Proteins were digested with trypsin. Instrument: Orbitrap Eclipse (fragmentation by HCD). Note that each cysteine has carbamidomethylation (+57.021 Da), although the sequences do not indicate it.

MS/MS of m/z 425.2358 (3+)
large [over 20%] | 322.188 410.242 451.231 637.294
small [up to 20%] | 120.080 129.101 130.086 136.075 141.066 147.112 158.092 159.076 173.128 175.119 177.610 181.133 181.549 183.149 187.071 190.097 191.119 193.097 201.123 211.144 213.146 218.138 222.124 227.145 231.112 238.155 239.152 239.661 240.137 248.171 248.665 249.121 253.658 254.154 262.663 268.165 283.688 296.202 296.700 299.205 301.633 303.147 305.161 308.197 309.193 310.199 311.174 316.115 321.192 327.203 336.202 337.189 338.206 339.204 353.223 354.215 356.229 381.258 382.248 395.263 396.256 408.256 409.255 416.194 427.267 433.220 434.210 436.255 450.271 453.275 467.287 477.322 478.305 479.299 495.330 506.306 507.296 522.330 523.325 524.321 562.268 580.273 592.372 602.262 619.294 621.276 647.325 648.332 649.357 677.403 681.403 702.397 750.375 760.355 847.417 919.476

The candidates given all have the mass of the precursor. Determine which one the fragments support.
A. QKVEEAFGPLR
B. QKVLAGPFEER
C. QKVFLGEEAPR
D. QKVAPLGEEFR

Option D. Per candidate, the matched b and y ions number 2 for A, 3 for B, 2 for C and 10 for D.

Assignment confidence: 99%
Marked peaks:
637.294  y5
322.188  y2
451.231  y3
410.242  b4-NH3
750.375  y6
175.119  y1
580.273  y4
262.663  b5++
120.080  b2-H2O++
187.071  int. GE
507.296  b5-NH3
305.161  y2-NH3
427.267  b4
158.092  y1-NH3
409.255  b4-H2O
159.076  int. GE-CO
253.658  b5-H2O++
183.149  int. PL-CO
254.154  b5-NH3++
240.137  b2-NH3
316.115  int. GEE
433.220  y3-H2O
524.321  b5
239.152  b2-H2O
339.204  b3-NH3
562.268  y4-H2O
356.229  b3
310.199  b6-H2O++
434.210  y3-NH3
211.144  int. PL
506.306  b5-H2O
268.165  int. VAP
677.403  b7-NH3
299.205  int. KVA